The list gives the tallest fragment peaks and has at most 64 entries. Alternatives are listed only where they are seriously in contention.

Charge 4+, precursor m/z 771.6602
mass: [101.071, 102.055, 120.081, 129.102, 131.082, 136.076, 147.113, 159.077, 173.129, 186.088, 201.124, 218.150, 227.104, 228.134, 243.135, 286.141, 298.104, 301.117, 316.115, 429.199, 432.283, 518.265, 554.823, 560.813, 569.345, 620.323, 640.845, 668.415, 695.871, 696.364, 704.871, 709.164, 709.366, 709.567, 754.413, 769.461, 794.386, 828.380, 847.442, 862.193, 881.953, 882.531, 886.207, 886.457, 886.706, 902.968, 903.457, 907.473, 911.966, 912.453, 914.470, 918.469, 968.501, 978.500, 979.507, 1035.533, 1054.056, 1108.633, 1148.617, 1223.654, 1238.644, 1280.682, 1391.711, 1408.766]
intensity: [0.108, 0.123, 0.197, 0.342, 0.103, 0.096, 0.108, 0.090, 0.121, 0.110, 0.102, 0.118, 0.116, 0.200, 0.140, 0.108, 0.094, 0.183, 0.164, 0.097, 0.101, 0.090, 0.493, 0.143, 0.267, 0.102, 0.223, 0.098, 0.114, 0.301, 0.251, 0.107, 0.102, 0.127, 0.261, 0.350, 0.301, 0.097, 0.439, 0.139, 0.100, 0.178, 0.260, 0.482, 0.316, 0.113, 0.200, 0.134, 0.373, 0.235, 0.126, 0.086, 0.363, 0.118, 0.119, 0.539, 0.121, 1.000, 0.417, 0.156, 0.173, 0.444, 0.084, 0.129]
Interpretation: MKFTASQIAGILEGEVQGDPEITVHTLAK
Match probability: 0.99
Modifications: none | Elemental formula: C136H223N35O44S | Monoisotopic mass: 3082.6009 Da | Mass error: +3.5 ppm | Explained intensity: 78% | Bonds covered: 20 of 28 | Precursor neutral mass: 3082.612 Da
Assignments: 101.071 immonium Q; 102.055 immonium E; 120.081 immonium F; 129.102 y1-H2O; 131.082 int. AS-CO; 147.113 y1; 159.077 int. AS; 186.088 int. QG; 201.124 y2-NH3; 218.150 y2; 227.104 int. PE; 228.134 int. VQ; 243.135 int. LE; 286.141 int. GEV; 298.104 int. EGE-H2O; 301.117 int. QGD; 316.115 int. EGE; 429.199 int. LEGE; 432.283 y4; 518.265 b10^2; 554.823 y10^2; 569.345 y5; 640.845 y12^2; 668.415 y6; 695.871 b13^2; 696.364 y13-NH3^2; 704.871 y13^2; 754.413 y14^2; 769.461 y7; 794.386 b7; 847.442 y16^2; 882.531 y8; 902.968 y17-H2O^2; 903.457 y17-NH3^2; 907.473 b8; 911.966 y17^2; 918.469 b26^3; 968.501 y18^2; 978.500 b9; 979.507 b19-H2O^2; 1035.533 b10; 1108.633 y10; 1148.617 b11; 1223.654 y11; 1280.682 y12; 1391.711 y13-NH3; 1408.766 y13

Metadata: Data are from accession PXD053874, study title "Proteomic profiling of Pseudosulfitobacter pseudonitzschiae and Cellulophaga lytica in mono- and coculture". Species in the dataset: Cellulophaga lytica and Pseudosulfitobacter pseudonitzschiae. Sample conditions: material: cells from agar colonies; medium: RMAR agar (1.2% agar). Proteolysis was carried out with trypsin. MS/MS on Orbitrap Exploris 480, fragmentation by HCD.